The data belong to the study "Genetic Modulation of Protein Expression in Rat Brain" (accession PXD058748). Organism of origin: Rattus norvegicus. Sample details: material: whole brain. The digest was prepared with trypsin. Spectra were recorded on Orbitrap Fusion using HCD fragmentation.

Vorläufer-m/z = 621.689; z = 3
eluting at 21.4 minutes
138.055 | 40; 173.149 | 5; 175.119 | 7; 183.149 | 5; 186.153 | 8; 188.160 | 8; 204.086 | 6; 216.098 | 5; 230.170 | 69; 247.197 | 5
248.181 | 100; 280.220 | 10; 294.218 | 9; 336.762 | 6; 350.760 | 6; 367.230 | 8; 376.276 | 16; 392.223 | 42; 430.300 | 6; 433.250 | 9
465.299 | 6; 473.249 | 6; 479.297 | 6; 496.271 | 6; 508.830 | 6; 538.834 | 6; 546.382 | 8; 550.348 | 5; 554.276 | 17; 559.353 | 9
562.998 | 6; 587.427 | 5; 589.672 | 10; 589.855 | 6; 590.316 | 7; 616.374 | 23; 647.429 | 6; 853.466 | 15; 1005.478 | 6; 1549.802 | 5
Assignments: 1005.478 (y(9)) | 587.427 (b(1)) | 294.218 (b(1)++) | 350.760 (b(2)++) | 508.830 (b(6)++) | 559.353 (b(7)++) | 616.374 (b(8)++) | 550.348 (b(7)-H2O++) | 230.170 (tag ion)
Best match: [+229.1629]-K[+229.1629]LGTGTTNLC[+57.0215]SRP
Confidence in the match: 90%
Modified residues: a TMT 6/10/11-plex tag on the N-terminus, a TMT 6/10/11-plex tag on K1 and carbamidomethylation on C10
Intensity explained: 26%
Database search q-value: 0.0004
Source protein: Agouti-related protein (Agrp, F1MAG1)
Species: Rattus norvegicus
Observed mass: 1862.045 Da